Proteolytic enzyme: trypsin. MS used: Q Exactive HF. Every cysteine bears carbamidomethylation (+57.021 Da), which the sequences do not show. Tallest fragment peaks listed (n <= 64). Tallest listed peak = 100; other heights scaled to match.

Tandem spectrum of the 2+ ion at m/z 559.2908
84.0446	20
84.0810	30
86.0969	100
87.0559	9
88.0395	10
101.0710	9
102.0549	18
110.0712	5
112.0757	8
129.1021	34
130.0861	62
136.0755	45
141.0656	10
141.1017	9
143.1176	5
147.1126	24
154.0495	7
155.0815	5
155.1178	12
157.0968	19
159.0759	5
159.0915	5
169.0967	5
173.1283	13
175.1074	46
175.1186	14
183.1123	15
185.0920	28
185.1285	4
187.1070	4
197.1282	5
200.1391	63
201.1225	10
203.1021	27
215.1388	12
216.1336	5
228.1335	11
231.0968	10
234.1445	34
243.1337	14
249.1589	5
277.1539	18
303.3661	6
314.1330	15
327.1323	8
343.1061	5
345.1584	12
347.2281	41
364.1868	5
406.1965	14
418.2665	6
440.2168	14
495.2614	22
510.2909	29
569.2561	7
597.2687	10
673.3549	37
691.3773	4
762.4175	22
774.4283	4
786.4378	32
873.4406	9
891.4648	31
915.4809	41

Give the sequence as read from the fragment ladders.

Converting the precursor at m/z 559.2908 (2+) to neutral mass gives 1116.567 Da.

y ions: C-terminus first, starting mass water plus a proton (19.018):
y1 147.1126: +128.0948 = K
y2 234.1445: +87.0319 = S
y3 347.2281: +113.0836 = L/I
y4 510.2909: +163.0628 = Y
y5 673.3549: +163.0640 = Y
y6 786.4378: +113.0829 = L/I
y7 915.4809: +129.0431 = E
What remains between the final y ion and the whole peptide (MH+)? 202.09 = possibly A + M, or T + T (order not shown)

From these steps alone: (202.09 Da)ELYYLSK. Any L could be I.

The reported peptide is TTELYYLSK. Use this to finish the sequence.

Gap 202.09 -> TT (202.095)
Peptide mass: 1116.570 Da (calculated).

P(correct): 99%
Peak annotations:
84.0446,E-H2O immonium
84.0810,K-NH3 immonium
86.0969,L/I immonium
102.0549,E immonium
129.1021,y1-H2O
130.0861,y1-NH3
136.0755,Y immonium
147.1126,y1
173.1283,int LS-CO
175.1074,a2
183.1123,int LS-H2O
185.0920,b2-H2O
201.1225,int LS
203.1021,b2
215.1388,int EL-CO
216.1336,y2-H2O
231.0968,int TE
234.1445,y2
243.1337,int EL
249.1589,int LY-CO
277.1539,int LY
314.1330,b3-H2O
327.1323,int YY
347.2281,y3
364.1868,int YLS
406.1965,int ELY
440.2168,int LYY
510.2909,y4
569.2561,int ELYY
673.3549,y5
786.4378,y6
915.4809,y7
Likely interfering peptide: NIEACLALSK (2+, m/z 559.80): b2 228.1335, y4 418.2665, y6 691.3773, y7 762.4175, y8 891.4648